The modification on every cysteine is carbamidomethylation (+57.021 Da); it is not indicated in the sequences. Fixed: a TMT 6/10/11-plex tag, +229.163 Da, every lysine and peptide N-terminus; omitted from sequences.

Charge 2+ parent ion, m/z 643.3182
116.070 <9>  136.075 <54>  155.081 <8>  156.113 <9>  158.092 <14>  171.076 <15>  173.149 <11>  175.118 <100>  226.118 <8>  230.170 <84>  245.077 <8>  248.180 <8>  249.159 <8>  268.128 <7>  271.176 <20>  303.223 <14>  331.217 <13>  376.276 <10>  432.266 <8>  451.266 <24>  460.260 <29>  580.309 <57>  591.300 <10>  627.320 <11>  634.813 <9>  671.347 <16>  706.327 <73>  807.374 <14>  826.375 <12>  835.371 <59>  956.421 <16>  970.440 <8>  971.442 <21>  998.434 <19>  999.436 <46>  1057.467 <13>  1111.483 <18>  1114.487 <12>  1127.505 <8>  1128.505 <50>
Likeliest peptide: TEMDEYIR [0.99]
Mods: only the fixed ones
Molecular formula: C52[13C]4H89N12[15N]O19S
Calculated monoisotopic mass: 1284.6223 Da
Matched intensity: 66%
Ion assignments: 175.118 y1 +R | 451.266 y3 +YI | 580.309 y4 +E | 826.375 y6 +MD | 331.217 b1 +T | 460.260 b2 +E | 591.300 b3 +M | 706.327 b4 +D | 835.371 b5 +E | 998.434 b6 +Y | 158.092 y1-NH3 | 271.176 y2-NH3 | 303.223 a1 | 432.266 a2 | 807.374 a5 | 970.440 a6 | 245.077 internal-DE | 136.075 imm. Y | 230.170 tag ion

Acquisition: The enzyme used for digestion was trypsin. The experiment used Orbitrap Fusion Lumos as its mass spectrometer.